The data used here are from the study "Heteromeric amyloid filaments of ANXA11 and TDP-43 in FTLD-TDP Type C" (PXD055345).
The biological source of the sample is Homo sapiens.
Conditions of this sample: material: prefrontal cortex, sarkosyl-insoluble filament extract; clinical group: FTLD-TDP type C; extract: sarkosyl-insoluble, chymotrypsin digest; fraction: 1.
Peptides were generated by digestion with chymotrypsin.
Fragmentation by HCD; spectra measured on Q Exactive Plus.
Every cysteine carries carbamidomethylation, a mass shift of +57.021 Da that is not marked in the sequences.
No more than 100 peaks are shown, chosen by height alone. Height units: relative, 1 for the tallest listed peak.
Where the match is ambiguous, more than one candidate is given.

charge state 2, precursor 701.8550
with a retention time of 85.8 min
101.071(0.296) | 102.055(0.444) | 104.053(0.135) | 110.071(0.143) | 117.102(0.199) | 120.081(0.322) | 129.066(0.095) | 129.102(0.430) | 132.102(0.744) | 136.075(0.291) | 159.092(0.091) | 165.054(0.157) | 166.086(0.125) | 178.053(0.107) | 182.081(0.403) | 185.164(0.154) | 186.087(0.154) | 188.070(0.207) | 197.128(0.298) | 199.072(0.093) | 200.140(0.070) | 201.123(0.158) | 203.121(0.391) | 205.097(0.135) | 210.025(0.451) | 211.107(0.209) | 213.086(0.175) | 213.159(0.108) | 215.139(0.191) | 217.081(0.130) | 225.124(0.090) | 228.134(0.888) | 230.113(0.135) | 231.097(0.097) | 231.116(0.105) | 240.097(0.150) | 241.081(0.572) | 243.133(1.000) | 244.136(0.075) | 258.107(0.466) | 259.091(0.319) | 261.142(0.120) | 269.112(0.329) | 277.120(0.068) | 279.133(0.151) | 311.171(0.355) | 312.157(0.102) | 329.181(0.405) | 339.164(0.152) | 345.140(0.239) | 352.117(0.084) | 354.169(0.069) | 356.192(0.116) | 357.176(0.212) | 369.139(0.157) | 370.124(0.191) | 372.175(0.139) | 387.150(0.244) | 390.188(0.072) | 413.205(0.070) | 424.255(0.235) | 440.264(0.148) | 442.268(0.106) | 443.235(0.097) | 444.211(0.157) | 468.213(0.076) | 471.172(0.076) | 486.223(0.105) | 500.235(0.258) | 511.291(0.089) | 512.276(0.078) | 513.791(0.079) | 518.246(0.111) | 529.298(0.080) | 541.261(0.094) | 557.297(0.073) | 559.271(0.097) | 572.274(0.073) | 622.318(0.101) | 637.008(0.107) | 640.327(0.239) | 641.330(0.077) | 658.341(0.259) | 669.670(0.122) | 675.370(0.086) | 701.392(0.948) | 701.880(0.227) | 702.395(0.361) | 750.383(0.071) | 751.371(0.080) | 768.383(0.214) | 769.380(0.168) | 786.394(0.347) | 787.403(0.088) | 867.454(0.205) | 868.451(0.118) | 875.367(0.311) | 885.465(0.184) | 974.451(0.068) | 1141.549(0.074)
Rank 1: VQTLSEQVQEEL
Probability correct: 99%
Formula: C59H99N15O24; Calculated monoisotopic mass: 1401.6987 Da; Precursor mass error: -2.3 ppm; Intensity explained: 45%; Cleavages seen: 10 of 11; Protein's organism: Homo sapiens; Measured neutral mass: 1401.695 Da
Fragment ions: imm(Q) = 101.071, imm(E) = 102.055, y_1 = 132.102, a_2 = 200.140, b_2-NH3 = 211.107, b_2 = 228.134, y_2-H2O = 243.133, y_2-H2O isotope = 244.136, y_2 = 261.142, b_3-H2O = 311.171, b_3-NH3 = 312.157, b_3 = 329.181, internal EQV-H2O = 339.164, internal SEQ = 345.140, internal QVQ = 356.192, internal EQV = 357.176, internal QEE-H2O = 369.139, y_3-H2O = 372.175, internal QEE = 387.150, y_3 = 390.188, b_4-H2O = 424.255, b_4 = 442.268, internal SEQV = 444.211, internal VQEE = 486.223, y_4-H2O = 500.235, b_5-H2O = 511.291, b_5-NH3 = 512.276, y_4 = 518.246, b_5 = 529.298, b_6-H2O = 640.327, b_6-H2O isotope = 641.330, b_6 = 658.341, b_7-H2O = 768.383, b_7-H2O isotope = 769.380, b_7 = 786.394, b_7 isotope = 787.403, b_8-H2O = 867.454, b_8-H2O isotope = 868.451, b_8 = 885.465